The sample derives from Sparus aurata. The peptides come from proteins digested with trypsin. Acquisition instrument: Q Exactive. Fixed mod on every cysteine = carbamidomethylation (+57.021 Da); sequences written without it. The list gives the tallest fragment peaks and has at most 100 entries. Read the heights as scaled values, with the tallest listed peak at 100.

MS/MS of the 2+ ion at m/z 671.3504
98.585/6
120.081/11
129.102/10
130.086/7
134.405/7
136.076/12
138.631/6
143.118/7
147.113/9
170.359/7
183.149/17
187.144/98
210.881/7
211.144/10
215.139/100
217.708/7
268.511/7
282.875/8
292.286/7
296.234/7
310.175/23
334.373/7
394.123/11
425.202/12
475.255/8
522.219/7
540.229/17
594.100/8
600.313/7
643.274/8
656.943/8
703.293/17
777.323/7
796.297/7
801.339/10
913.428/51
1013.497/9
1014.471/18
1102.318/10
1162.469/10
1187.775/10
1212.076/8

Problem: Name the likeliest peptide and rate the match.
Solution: TLLTPIYN(+0.98)DYK
Confidence: secure, 99%

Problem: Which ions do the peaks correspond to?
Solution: 129.102 -> y1-18, 130.086 -> y1-17, 136.076 -> imm(Y), 147.113 -> y1, 183.149 -> int PI-28, 187.144 -> a2, 211.144 -> int PI, 215.139 -> b2, 310.175 -> y2, 394.123 -> int YN(+0.98)D, 425.202 -> y3, 475.255 -> int TPIY, 522.219 -> y4-18, 540.229 -> y4, 703.293 -> y5, 913.428 -> y7, 1014.471 -> y8